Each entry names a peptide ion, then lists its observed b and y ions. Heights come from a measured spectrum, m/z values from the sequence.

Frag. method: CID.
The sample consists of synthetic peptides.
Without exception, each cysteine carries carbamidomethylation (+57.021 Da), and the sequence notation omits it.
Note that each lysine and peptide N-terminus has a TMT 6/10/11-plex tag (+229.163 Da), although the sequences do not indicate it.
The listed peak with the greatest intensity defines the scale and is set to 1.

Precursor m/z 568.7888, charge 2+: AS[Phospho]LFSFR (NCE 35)
175.119|0.12 y1
301.207|0.11 b1
322.187|0.22 y2
409.219|0.55 y3
418.689|0.01 y6++
468.206|0.19 b2
556.288|0.23 y4
581.290|0.03 b3
669.372|1.00 y5
728.358|0.40 b4
815.390|0.03 b5
836.370|0.04 y6
962.459|0.04 b6

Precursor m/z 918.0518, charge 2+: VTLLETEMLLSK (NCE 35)
329.239|0.33 b1
376.276|0.43 y1
430.286|0.38 b2
463.308|0.89 y2
475.283|0.02 y6++
525.807|0.13 y7++
543.370|0.69 b3
576.392|0.69 y3
656.454|0.72 b4
689.476|0.57 y4
785.497|1.00 b5
820.516|0.71 y5
886.545|0.47 b6
949.559|0.41 y6
1015.587|0.66 b7
1050.607|0.94 y7
1146.628|0.70 b8
1179.649|0.94 y8
1259.712|0.86 b9
1292.733|0.84 y9
1372.796|0.60 b10
1405.817|0.33 y10
1459.828|0.23 b11
1506.865|0.85 y11

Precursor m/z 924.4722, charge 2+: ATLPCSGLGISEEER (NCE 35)
301.207|0.08 b1
304.162|0.05 y2
402.255|0.20 b2
433.204|0.04 y3
515.339|0.27 b3
649.279|0.06 y5
667.306|0.02 y12++
762.363|0.02 y6
772.422|0.04 b5
819.384|0.08 y7
859.455|0.04 b6
916.476|0.05 b7
932.468|0.02 y8
989.490|0.07 y9
1029.560|0.08 b8
1076.522|0.07 y10
1086.582|0.07 b9
1199.666|0.12 b10
1236.552|0.05 y11
1286.698|0.03 b11
1333.605|1.00 y12
1415.740|0.07 b12
1446.689|0.11 y13
1544.783|0.12 b13
1547.737|0.16 y14
1673.825|0.09 b14

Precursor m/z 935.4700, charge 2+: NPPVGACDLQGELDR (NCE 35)
344.213|0.26 b1
403.230|0.04 y3
441.266|0.04 b2
589.294|0.05 y5
637.387|0.08 b4
694.409|0.03 b5
715.341|0.05 y13++
717.353|0.03 y6
763.867|1.00 y14++
765.446|0.03 b6
830.437|0.50 y7
925.476|0.02 b7
945.464|0.03 y8
1040.503|0.33 b8
1105.494|0.05 y9
1153.587|0.03 b9
1176.531|0.04 y10
1233.553|0.18 y11
1281.646|0.05 b10
1332.621|0.04 y12
1338.667|0.01 b11
1429.674|0.11 y13
1467.710|0.06 b12
1526.727|0.61 y14
1695.821|0.16 b14

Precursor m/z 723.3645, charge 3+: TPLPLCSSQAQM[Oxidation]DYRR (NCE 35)
247.645|0.40 y3++
331.218|0.40 b1
494.283|0.20 y3
541.355|0.60 b3
751.492|0.20 b5
911.522|0.40 b6
919.437|1.00 y15++
997.487|0.40 b15++
998.554|0.20 b7